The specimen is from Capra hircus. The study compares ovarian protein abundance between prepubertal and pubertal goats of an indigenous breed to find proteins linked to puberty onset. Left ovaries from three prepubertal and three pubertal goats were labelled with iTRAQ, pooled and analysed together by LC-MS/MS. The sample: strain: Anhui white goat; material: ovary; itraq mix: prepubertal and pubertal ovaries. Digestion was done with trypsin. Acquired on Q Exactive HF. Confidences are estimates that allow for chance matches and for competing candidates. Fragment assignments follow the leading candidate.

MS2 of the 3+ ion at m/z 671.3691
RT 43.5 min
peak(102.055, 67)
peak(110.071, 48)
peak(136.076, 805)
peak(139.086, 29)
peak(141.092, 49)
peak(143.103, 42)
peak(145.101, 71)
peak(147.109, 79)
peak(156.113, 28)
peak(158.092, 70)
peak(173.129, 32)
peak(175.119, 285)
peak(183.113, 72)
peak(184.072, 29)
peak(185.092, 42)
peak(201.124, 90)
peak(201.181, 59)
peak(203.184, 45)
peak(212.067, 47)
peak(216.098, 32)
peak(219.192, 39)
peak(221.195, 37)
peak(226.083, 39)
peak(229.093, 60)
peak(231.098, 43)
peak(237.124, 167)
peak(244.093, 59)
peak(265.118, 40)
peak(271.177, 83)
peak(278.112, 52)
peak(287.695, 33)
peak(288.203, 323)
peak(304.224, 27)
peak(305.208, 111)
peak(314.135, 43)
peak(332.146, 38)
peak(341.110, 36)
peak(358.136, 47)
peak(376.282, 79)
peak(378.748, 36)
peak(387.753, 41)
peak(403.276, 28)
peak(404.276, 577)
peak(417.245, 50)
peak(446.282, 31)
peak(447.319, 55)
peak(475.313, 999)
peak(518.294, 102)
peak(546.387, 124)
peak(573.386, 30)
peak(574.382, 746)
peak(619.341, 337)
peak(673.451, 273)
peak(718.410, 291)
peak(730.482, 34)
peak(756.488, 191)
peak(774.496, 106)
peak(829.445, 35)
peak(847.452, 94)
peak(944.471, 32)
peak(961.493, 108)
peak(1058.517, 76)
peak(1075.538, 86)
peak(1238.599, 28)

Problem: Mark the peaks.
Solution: 175.119 (y1 +R), 288.203 (y2 +I), 417.245 (y3 +E), 518.294 (y4 +T), 619.341 (y5 +T), 718.410 (y6 +V), 847.452 (y7 +E), 961.493 (y8 +N), 1075.538 (y9 +N), 1238.599 (y10 +Y), 404.276 (b1 +(itraq8)-V), 475.313 (b2 +A), 574.382 (b3 +V), 673.451 (b4 +V), 774.496 (b5 +T), 158.092 (y1-NH3), 271.177 (y2-NH3), 829.445 (y7-H2O), 944.471 (y8-NH3), 1058.517 (y9-NH3), 756.488 (b5-H2O), 376.282 (a1), 447.319 (a2), 546.387 (a3), 173.129 (internal-VT-CO), 183.113 (internal-VT-H2O), 201.124 (internal-VT), 216.098 (internal-NE-CO), 226.083 (internal-NE-H2O), 229.093 (internal-NN), 231.098 (internal-TE), 237.124 (internal-TY-CO), 244.093 (internal-NE), 265.118 (internal-TY), 278.112 (internal-YN), 314.135 (internal-TTE-H2O), 332.146 (internal-TTE), 358.136 (internal-NNE), 102.055 (imm E), 136.076 (imm Y)

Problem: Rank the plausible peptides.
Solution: (itraq8)-VAVVTYNNEVTTEIR
ID confidence: 99%

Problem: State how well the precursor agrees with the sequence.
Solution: The mass error is -1.9 ppm, as the calculated m/z is 671.3704.

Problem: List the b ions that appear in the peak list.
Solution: b1, b2, b3, b4 and b5.

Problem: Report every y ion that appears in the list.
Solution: y1, y2, y3, y4, y5, y6, y7, y8, y9 and y10.